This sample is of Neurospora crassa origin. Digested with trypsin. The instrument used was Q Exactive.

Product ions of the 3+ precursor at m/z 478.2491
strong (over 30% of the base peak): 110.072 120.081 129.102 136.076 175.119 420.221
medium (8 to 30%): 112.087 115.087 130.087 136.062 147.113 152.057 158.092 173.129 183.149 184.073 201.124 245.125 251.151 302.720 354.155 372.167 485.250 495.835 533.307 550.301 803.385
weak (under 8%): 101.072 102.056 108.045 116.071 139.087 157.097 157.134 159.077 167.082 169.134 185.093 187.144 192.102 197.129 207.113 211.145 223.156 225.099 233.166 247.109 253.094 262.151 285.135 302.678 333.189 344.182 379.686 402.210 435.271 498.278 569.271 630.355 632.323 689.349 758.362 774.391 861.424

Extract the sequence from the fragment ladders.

Precursor m/z = 478.2491, charge = 3+, neutral mass = 1431.725 Da.

y ladder as read from the C-terminus, with water plus a proton (19.018) as the base:
y1 175.119: +156.101 = R
y2 262.151: +87.032 = S
y3 333.189: +71.038 = A
y4 420.221: +87.032 = S
y5 533.307: +113.086 = L/I
y6 630.355: +97.048 = P
Subtracting the last y ion from MH+: 802.38 = a stretch of undetermined residues

b ions read from the N-terminal end; the starting point is a proton (1.007):
b ion 372.167: +371.160 = a stretch of undetermined residues
b ion 485.250: +113.083 = L/I
b ion 632.323: +147.073 = F
b ion 689.349: +57.026 = G
b ion 803.385: +114.036 = N

These steps get as far as <371.160>LFGNPLSASR, leaving the gaps open. Each L may be isoleucine.

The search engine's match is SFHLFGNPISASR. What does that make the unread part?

SFH weighs 371.159, for the gap of 371.160.
The peptide's calculated mass is 1431.726 Da.

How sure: 99%
Fragment assignments: 175.119 = y1, 262.151 = y2, 333.189 = y3, 420.221 = y4, 533.307 = y5, 630.355 = y6, 372.167 = b3, 485.250 = b4, 632.323 = b5, 689.349 = b6, 803.385 = b7, 158.092 = y1-NH3, 245.125 = y2-NH3, 402.210 = y4-H2O, 354.155 = b3-H2O, 207.113 = a2, 159.077 = int. SA, 173.129 = int. IS-CO, 183.149 = int. PI-CO, 201.124 = int. IS, 211.145 = int. PI, 223.156 = int. HL-CO, 251.151 = int. HL, 285.135 = int. FH, 110.072 = imm H, 112.087 = imm R-NH3, 120.081 = imm F